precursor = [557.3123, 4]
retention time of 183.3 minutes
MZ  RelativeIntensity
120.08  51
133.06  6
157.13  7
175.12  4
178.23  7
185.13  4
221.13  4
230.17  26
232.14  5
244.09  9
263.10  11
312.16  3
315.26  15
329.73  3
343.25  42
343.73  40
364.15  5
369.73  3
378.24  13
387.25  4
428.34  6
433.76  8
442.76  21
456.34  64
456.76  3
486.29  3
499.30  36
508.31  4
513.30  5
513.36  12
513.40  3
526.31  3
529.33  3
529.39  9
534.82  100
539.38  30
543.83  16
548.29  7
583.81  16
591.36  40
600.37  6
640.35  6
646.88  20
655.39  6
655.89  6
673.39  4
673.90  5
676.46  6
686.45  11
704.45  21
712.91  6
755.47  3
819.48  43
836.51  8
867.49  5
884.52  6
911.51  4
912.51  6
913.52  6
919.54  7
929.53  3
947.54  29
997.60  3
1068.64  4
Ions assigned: 175.12 is y1 +R | 232.14 is y2 +G | 686.45 is y4 +PK[TMT6plex] | 343.73 is y4(2+) | 548.29 is y7(2+) +LES[Phospho] | 583.81 is y8(2+) +A | 640.35 is y9(2+) +L | 343.25 is b1 +[TMT6plex]-I | 456.34 is b2 +L | 704.45 is b4 +TF | 819.48 is b5 +D | 947.54 is b6 +Q | 755.47 is y5-H3PO4 | 378.24 is y5-H3PO4(2+) | 884.52 is y6-H3PO4 | 442.76 is y6-H3PO4(2+) | 997.60 is y7-H3PO4 | 499.30 is y7-H3PO4(2+) | 1068.64 is y8-H3PO4 | 534.82 is y8-H3PO4(2+) | 591.36 is y9-H3PO4(2+) | 655.39 is y10-H3PO4(2+) | 712.91 is y11-H3PO4(2+) | 539.38 is b3-H2O | 929.53 is b6-H2O | 315.26 is a1 | 428.34 is a2 | 529.39 is a3 | 676.46 is a4 | 919.54 is a6 | 157.13 is internal LA-CO | 185.13 is internal LA | 244.09 is internal DQ | 263.10 is internal FD | 364.15 is internal TFD | 120.08 is Imm-F | 230.17 is tag ion | 655.89 is y10-H3PO4(2+) isotope
Possible peptides:
- [TMT6plex]-ILTFDQLALES[Phospho]PK[TMT6plex]GR [99%]
Chemical formula: C92[13C]8H167N22[15N]2O30P | Precursor error: -1.2 ppm | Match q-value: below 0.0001 | Source protein: Large ribosomal subunit protein eL18 (Rpl18, P35980) | Measured neutral mass: 2225.220 Da | Stretches of unproven order: T3-F4, L9-S11, P12-K13

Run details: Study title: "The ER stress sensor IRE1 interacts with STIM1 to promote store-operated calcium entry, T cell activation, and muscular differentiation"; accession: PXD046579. The sample originates from Mus musculus. The sample: strain: mouse embryonic fibroblasts; material: cells; medium: 25 mM glucose medium; extract: Fe-NTA phosphopeptide enrichment; mixed genotypes: IRE1 knockout and IRE1 knockout with IRE1-HA re-expression. Proteolytic enzyme: trypsin. Spectra from Orbitrap Fusion Lumos, fragmentation method HCD.